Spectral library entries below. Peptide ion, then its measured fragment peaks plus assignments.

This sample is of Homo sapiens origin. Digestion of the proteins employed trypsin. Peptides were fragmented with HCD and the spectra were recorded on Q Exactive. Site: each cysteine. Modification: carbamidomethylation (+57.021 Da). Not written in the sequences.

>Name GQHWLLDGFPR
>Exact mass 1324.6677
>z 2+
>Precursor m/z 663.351
104.054 2
110.073 10 (imm(H))
120.083 7 (imm(F))
129.104 10
130.067 3
130.088 5
136.077 9
147.115 13
159.096 6 (imm(W))
171.115 4
175.122 6 (y1)
187.146 7
199.110 2
215.142 5
230.132 3
260.199 6
272.175 2 (y2)
279.138 2
284.128 5
296.159 2
302.139 4
305.140 4 (b3-H2O)
323.150 8 (b3)
476.268 6 (y4)
506.322 3
506.822 8
507.324 14
507.819 2
509.236 3 (b4)
515.308 3
539.844 4
546.845 3
554.850 8
555.349 46
555.849 100
570.799 5
571.312 3
591.297 3 (y5)
628.349 12
704.379 6 (y6)
751.420 3
752.427 3
791.411 5
817.467 9 (y7)
837.428 4
849.485 3
850.496 6
908.471 5
915.569 3
916.588 3
922.482 3
924.500 4
964.566 4
1003.548 10 (y8)
1004.539 4
1007.532 3
1012.637 7
1013.640 10
1023.493 2
1057.586 2
1067.552 3
1109.682 4
1110.688 9
1140.588 3
//
Conf.: 99%